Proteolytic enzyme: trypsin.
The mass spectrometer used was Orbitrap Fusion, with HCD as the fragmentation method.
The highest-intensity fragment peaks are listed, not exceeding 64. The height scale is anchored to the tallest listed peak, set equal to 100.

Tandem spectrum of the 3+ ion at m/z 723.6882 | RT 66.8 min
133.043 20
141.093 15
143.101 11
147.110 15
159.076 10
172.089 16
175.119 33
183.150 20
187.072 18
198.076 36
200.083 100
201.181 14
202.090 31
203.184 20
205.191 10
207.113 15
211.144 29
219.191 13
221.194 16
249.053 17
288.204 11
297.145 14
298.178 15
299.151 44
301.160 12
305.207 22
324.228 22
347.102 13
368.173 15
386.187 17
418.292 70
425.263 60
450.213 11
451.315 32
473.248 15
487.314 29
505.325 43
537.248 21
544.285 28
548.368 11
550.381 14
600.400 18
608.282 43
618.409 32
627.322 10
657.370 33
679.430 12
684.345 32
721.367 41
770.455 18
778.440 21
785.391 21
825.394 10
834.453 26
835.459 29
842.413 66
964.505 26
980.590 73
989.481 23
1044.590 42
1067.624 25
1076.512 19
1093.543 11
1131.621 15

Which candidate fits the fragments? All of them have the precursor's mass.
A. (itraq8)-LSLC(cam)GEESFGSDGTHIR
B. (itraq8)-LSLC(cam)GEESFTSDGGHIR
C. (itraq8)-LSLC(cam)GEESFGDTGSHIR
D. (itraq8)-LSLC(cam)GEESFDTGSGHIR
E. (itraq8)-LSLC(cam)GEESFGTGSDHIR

E, that is, (itraq8)-LSLC(cam)GEESFGTGSDHIR. Compare the matched b and y ions: 14 for A, 13 for B, 14 for C, 13 for D and 16 for E.

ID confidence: high
Peak identities:
175.119,y1
288.204,y2
425.263,y3
627.322,y5
684.345,y6
785.391,y7
842.413,y8
989.481,y9
1076.512,y10
418.292,b1
505.325,b2
618.409,b3
778.440,b4
835.459,b5
964.505,b6
1093.543,b7
825.394,y8-NH3
487.314,b2-H2O
600.400,b3-H2O
347.102,internal-C(cam)GE
133.043,imm(C(cam))